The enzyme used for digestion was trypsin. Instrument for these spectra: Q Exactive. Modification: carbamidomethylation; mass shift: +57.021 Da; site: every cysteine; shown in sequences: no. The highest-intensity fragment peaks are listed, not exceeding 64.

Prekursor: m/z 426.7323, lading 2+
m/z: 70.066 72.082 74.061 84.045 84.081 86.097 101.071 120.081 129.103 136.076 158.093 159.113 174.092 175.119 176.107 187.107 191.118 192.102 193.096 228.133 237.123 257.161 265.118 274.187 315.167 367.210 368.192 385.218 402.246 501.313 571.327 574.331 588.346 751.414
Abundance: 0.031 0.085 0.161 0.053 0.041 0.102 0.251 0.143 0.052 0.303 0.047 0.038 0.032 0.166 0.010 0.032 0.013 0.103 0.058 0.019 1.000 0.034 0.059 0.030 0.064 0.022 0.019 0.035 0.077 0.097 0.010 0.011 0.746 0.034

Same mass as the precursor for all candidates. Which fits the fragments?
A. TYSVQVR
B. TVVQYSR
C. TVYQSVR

A
Compare the matched b and y ions: 7 for A, 2 for B and 3 for C.

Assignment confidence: almost certain
Peak assignments: [(175.12, "y1+"), (274.19, "y2+"), (402.25, "y3+"), (501.31, "y4+"), (588.35, "y5+"), (751.41, "y6+"), (265.12, "b2+"), (158.09, "y1-NH3+"), (257.16, "y2-NH3+"), (385.22, "y3-NH3+"), (74.06, "a1+"), (237.12, "a2+"), (159.11, "int SV-CO"), (187.11, "int SV"), (228.13, "int VQ"), (315.17, "int SVQ"), (72.08, "imm(V)"), (84.05, "imm(Q-NH3)"), (101.07, "imm(Q)"), (136.08, "imm(Y)")]